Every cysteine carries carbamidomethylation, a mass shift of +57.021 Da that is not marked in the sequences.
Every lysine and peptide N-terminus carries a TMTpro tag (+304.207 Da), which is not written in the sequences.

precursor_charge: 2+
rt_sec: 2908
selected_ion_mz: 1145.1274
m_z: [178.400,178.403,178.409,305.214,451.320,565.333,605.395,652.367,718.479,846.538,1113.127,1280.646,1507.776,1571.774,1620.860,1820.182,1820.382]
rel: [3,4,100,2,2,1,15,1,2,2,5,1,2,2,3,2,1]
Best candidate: M[Oxidation]LSSGVCTSTVQLPGK
Reliability: very likely
Mods: oxidation on M1 | Precursor error: +1.6 ppm | Explained intensity: 25% | Bond coverage: 6 of 15 | Organism: Homo sapiens
Matched peaks:
305.21 whole tag
451.32 y1
565.33 b2
605.40 y3
652.37 b3
718.48 y4
846.54 y5
1113.13 prec-CH4SO++
1280.65 b10-CH4SO
1507.78 b12-CH4SO
1571.77 b12
1620.86 y13-NH3

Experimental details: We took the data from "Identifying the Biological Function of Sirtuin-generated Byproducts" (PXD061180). Source species: Homo sapiens. Sample conditions: strain: HCT116; material: cell lysate; extract: soluble fraction after 48-58 °C heat gradient; multiplexed treatments: water control, O-acetyl-ADP-ribose, ADP-ribose, nicotinamide, NAD, AMP (1 mM each). Protease used: trypsin. The fragmentation method was HCD, and the measurements were made on Orbitrap Fusion Lumos.